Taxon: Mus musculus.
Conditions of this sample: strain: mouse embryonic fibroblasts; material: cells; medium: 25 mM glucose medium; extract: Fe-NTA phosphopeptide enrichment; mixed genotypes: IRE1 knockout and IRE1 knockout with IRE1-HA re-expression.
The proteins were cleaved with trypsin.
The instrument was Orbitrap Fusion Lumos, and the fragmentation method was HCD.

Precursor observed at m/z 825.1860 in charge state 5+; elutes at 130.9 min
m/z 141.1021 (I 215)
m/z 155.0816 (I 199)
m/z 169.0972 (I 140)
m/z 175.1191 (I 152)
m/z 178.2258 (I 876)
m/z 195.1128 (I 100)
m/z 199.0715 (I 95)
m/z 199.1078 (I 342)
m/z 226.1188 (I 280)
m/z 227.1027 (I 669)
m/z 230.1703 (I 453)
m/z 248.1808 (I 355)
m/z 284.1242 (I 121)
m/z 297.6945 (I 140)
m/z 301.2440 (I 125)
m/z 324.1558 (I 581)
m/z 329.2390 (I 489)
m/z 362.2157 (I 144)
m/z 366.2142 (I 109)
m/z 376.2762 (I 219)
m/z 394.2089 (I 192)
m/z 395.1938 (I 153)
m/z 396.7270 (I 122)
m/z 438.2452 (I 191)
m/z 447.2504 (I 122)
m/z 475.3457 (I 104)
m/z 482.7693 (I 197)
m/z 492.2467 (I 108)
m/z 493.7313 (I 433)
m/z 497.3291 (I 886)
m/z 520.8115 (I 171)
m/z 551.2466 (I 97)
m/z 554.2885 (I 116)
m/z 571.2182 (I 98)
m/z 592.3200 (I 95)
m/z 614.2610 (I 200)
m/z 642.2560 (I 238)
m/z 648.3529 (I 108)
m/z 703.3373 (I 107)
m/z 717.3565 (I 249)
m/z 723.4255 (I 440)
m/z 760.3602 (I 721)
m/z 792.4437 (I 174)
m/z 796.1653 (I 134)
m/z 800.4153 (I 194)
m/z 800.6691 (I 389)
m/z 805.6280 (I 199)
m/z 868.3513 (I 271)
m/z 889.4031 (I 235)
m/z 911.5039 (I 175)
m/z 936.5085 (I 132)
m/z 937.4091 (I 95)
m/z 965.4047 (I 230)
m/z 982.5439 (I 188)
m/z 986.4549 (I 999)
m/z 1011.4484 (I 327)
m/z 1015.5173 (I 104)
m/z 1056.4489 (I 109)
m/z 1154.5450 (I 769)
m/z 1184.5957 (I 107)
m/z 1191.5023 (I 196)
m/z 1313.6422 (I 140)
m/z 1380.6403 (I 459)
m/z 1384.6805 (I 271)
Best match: [TMT6plex]-VPAPESTASDEAPGAPAPPEPPESC[Carbamidomethyl]APEPAPEGPSQSER
Estimated confidence: very likely, 90%
PTMs: a TMT 6/10/11-plex tag on the N-terminus and carbamidomethylation on C25
Mass error: -1.8 ppm
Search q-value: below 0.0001
Protein's organism: Mus musculus
Annotated peaks: y1 at 175.1191; y6 at 703.3373; y7 at 760.3602; y8 at 889.4031; y9 at 986.4549; y9^2 at 493.7313; y11 at 1154.5450; y13 at 1380.6403; y19^2 at 1011.4484; b1 at 329.2390; b3 at 497.3291; b5 at 723.4255; b7 at 911.5039; b8 at 982.5439; b10 at 1184.5957; b11 at 1313.6422; b12 at 1384.6805; b6-H2O at 792.4437; a1 at 301.2440; int PA-CO at 141.1021; int PG at 155.0816; int PA at 169.0972; int PP at 195.1128; int PE-CO at 199.1078; int APG at 226.1188; int PE at 227.1027; int PEG at 284.1242; int PPE at 324.1558; int PGAPA at 394.2089; int PAPE at 395.1938; int PAPPE at 492.2467; int PPESC[Carbamidomethyl] at 571.2182; int PPESC[Carbamidomethyl]A at 642.2560; whole tag at 230.1703